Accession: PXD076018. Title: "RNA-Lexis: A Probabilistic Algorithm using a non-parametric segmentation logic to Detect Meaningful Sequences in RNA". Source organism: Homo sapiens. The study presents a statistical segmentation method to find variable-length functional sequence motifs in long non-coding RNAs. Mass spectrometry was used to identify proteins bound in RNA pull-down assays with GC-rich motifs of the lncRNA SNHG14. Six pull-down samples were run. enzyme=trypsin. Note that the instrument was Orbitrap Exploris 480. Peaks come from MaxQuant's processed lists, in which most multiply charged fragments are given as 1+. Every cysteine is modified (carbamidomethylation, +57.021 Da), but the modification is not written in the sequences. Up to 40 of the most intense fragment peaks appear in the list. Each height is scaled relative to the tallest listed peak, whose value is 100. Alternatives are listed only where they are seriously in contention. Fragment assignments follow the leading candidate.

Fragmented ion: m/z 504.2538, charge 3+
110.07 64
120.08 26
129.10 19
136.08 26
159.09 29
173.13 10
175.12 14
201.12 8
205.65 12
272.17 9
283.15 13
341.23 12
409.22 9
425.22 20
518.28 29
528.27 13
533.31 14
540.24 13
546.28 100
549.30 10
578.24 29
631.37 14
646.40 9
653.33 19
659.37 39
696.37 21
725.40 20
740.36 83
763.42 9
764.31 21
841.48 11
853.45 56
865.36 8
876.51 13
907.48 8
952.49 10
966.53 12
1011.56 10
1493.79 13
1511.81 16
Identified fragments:
  175.12 y1
  578.24 y4
  764.31 y5
  865.36 y6
  533.31 b5
  646.40 b6
  120.08 imm(F)
  159.09 imm(W)
Possible peptides: {"KTGVFLTWNECR": "fairly confident, 90%"}
Mods: only the fixed ones | Chemical formula: C67H103N19O19S | Precursor error: -0.2 ppm | Matched intensity: 17% | Backbone bonds with an ion: 5 of 11 | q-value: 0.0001 | Measured neutral mass: 1509.740 Da